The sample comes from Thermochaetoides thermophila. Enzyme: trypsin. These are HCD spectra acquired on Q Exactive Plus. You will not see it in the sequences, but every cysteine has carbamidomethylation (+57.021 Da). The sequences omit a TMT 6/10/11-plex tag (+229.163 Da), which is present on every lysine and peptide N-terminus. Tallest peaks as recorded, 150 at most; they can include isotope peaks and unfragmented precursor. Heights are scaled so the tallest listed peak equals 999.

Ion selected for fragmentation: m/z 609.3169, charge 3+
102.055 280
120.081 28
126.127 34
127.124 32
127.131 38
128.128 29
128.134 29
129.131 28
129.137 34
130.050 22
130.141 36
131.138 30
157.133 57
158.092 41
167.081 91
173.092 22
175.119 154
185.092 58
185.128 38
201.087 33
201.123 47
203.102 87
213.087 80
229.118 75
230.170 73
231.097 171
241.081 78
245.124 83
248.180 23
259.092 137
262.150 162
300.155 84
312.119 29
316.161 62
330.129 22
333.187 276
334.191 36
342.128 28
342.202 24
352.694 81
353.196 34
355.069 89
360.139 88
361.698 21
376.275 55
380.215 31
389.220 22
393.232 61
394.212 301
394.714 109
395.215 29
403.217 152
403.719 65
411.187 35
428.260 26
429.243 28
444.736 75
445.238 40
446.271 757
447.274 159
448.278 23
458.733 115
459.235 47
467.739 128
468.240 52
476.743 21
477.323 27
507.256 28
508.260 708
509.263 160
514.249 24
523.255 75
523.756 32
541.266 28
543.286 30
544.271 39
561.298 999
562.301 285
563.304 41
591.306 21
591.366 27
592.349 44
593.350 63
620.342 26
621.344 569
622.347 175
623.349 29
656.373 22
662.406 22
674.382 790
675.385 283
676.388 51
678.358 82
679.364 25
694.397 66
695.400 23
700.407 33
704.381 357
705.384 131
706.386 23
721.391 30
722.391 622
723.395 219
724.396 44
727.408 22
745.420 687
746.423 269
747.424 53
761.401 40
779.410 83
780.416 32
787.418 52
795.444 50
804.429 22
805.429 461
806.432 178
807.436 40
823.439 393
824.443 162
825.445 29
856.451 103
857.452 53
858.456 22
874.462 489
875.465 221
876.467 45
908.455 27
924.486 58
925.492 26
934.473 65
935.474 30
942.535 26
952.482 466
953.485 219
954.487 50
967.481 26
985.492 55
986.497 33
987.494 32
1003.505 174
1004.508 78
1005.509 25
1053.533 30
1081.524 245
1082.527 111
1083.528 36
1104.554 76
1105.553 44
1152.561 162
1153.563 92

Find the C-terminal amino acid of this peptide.
R = arginine.

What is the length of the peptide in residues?
Residue count: 14.

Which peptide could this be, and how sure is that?
1. YDLTTEEALDLASR	0.99

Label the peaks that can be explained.
175.119 y1; 262.150 y2; 333.187 y3; 446.271 y4; 561.298 y5; 674.382 y6; 745.420 y7; 874.462 y8; 1003.505 y9; 1104.554 y10; 393.232 b1; 508.260 b2; 621.344 b3; 722.391 b4; 823.439 b5; 952.482 b6; 1081.524 b7; 1152.561 b8; 158.092 y1-NH3; 245.124 y2-NH3; 316.161 y3-NH3; 428.260 y4-H2O; 429.243 y4-NH3; 543.286 y5-H2O; 544.271 y5-NH3; 656.373 y6-H2O; 727.408 y7-H2O; 856.451 y8-H2O; 985.492 y9-H2O; 704.381 b4-H2O; 805.429 b5-H2O; 934.473 b6-H2O; 593.350 a3; 694.397 a4; 795.444 a5; 924.486 a6; 1053.533 a7; 157.133 internal AL-CO; 173.092 internal EA-CO; 185.092 internal TT-H2O; 185.128 internal AL; 201.087 internal EA; 201.123 internal DL-CO; 203.102 internal TT; 213.087 internal TE-H2O; 229.118 internal DL; 231.097 internal TE; 241.081 internal EE-H2O; 259.092 internal EE; 300.155 internal ALD; 312.119 internal EEA-H2O; 330.129 internal EEA; 342.128 internal TEE-H2O; 342.202 internal LDL; 360.139 internal TEE; 102.055 immonium E; 230.170 cleaved tag; 126.127 tag reporter; 127.124 tag reporter; 127.131 tag reporter; 128.128 tag reporter; 128.134 tag reporter; 129.131 tag reporter; 129.137 tag reporter; 130.141 tag reporter; 131.138 tag reporter; 334.191 y3 13C; 447.274 y4 13C; 448.278 y4 13C2; 509.263 b2 13C; 562.301 y5 13C; 563.304 y5 13C2; 622.347 b3 13C; 623.349 b3 13C2; 675.385 y6 13C; 676.388 y6 13C2; 695.400 a4 13C; 705.384 b4-H2O 13C; 706.386 b4-H2O 13C2; 723.395 b4 13C; 724.396 b4 13C2; 746.423 y7 13C; 747.424 y7 13C2; 806.432 b5-H2O 13C; 807.436 b5-H2O 13C2; 824.443 b5 13C; 825.445 b5 13C2; 857.452 y8-H2O 13C; 858.456 y8-H2O 13C2; 875.465 y8 13C; 876.467 y8 13C2; 925.492 a6 13C; 935.474 b6-H2O 13C; 953.485 b6 13C; 954.487 b6 13C2; 986.497 y9-H2O 13C; 987.494 y9-H2O 13C2; 1004.508 y9 13C; 1005.509 y9 13C2; 1082.527 b7 13C; 1083.528 b7 13C2; 1105.553 y10 13C; 1153.563 b8 13C

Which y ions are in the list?
y1, y2, y3, y4, y5, y6, y7, y8, y9 and y10.

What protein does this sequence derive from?
Proteasome subunit beta (CTHT_0059780, G0SEU9, Chaetomium thermophilum), residues 215 to 228.